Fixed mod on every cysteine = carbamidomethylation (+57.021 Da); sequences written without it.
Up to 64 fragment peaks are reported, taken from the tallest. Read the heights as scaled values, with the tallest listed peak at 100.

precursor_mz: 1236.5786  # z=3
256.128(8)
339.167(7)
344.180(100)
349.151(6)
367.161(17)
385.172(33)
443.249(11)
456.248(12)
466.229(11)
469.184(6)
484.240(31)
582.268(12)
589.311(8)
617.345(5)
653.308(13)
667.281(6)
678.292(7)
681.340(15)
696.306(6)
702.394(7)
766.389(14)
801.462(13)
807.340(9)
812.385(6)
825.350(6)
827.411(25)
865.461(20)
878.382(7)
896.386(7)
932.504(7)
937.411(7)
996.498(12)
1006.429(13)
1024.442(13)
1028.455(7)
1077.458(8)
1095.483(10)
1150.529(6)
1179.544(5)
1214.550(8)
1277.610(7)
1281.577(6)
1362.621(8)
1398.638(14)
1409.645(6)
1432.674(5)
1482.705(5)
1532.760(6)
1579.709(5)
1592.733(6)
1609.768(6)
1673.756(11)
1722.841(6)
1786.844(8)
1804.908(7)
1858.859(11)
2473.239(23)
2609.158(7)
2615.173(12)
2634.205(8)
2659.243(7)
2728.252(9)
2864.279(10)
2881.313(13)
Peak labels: 344.180 [y3]; 443.249 [y4]; 827.411 [y8]; 653.308 [b6]; 766.389 [b7]; 865.461 [b8]; 996.498 [b9]; 1398.638 [b13]; 1673.756 [b15]; 1786.844 [b16]; 1150.529 [b23^2]; 2881.313 [b30]; 1592.733 [y33-H2O^2]; 589.311 [b6-CH4SO]; 702.394 [b7-CH4SO]; 801.462 [b8-CH4SO]; 932.504 [b9-CH4SO]; 1277.610 [b12-CH4SO]; 1609.768 [b15-CH4SO]; 1722.841 [b16-CH4SO]; 2634.205 [b27-H2O]; 2659.243 [b28-CH4SO]; 2864.279 [b30-NH3]; 256.128 [int. APS]; 385.172 [int. PGTE]; 469.184 [int. PSHM(ox)]; 484.240 [int. PGTEV]; 582.268 [int. PSHM(ox)L]; 681.340 [int. PSHM(ox)LV]
Shortlist: {"IAPSHM(ox)LVMTDEGFQIAGAAEGGGHSAASAPGTEVPVE": "90%"}
Precursor error: -2.8 ppm | Intensity explained: 60% | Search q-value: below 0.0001

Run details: The biological material was derived from Schistosoma mansoni. Sample details: material: male posterior third (back end); time: adult, 45 days after mouse infection; sex: male. enzyme=trypsin.